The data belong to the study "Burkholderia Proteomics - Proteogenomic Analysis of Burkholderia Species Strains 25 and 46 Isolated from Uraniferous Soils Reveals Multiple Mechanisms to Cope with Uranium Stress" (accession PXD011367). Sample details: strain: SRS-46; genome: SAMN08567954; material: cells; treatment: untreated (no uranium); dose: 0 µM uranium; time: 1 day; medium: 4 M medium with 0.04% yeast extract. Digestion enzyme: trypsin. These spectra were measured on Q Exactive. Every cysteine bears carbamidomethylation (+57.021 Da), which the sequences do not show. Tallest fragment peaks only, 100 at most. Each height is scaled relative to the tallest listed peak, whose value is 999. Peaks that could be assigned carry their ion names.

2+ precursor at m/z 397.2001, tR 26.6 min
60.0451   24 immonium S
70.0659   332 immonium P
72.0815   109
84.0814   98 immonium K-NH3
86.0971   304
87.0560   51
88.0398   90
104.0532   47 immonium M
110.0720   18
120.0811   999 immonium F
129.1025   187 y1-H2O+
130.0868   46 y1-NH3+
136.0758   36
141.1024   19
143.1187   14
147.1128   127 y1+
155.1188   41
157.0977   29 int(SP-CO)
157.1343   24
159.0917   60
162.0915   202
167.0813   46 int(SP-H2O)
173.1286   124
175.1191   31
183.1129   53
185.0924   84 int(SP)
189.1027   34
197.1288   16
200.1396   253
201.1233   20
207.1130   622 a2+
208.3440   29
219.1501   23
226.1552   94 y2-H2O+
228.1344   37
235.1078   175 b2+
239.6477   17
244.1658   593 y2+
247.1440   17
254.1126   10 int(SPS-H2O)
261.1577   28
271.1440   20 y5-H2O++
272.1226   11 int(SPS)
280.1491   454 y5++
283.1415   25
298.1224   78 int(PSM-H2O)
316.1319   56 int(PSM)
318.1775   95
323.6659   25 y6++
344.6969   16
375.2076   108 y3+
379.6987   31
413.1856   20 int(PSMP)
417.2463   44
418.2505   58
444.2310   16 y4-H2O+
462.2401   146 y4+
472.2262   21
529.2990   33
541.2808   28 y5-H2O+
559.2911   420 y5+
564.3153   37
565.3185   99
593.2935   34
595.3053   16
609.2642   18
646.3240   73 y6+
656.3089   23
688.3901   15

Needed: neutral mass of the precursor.
792.386 Da, from (m/z − 1.00728) × 2.

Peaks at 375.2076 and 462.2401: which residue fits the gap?
Spacing 87.0325 -> serine (S), residue mass 87.0320.

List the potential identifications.
- FSPSMPK	confident, 99%

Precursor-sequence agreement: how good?
Error +2.1 ppm vs. calculated m/z 397.1993.